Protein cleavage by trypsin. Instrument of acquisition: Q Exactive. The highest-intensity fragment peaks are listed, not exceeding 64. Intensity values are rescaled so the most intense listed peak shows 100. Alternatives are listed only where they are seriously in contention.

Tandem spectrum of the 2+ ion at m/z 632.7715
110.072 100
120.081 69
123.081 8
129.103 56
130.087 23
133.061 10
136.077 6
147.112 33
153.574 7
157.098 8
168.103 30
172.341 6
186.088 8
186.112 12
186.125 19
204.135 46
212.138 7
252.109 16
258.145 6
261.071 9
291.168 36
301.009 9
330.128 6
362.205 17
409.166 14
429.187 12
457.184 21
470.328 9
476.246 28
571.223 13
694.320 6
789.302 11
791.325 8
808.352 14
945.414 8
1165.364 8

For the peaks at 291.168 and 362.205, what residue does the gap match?
gap=71.037; residue=alanine (A); residue mass=71.037

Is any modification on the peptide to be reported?
Yes. Modification list: dioxidation on W6.

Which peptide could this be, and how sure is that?
DGFHNW[Dioxidation]NASGK
Confidence: 0.90
Lower-ranked matches: -

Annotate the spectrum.
147.112  y1
204.135  y2
291.168  y3
362.205  y4
476.246  y5
694.320  y6
808.352  y7
945.414  y8
457.184  b4
571.223  b5
789.302  b6
129.103  y1-H2O
130.087  y1-NH3
186.125  y2-H2O
791.325  y7-NH3
429.187  a4
186.088  NA internal
252.109  HN internal
110.072  imm. H
120.081  imm. F

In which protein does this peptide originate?
Putative Vitamin B12 transporter BtuB (NITMOv2_1830, A0A0K2GBC1), residues 227 to 237.

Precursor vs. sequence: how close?
Theoretical m/z = 632.7707, thus error = +1.3 ppm.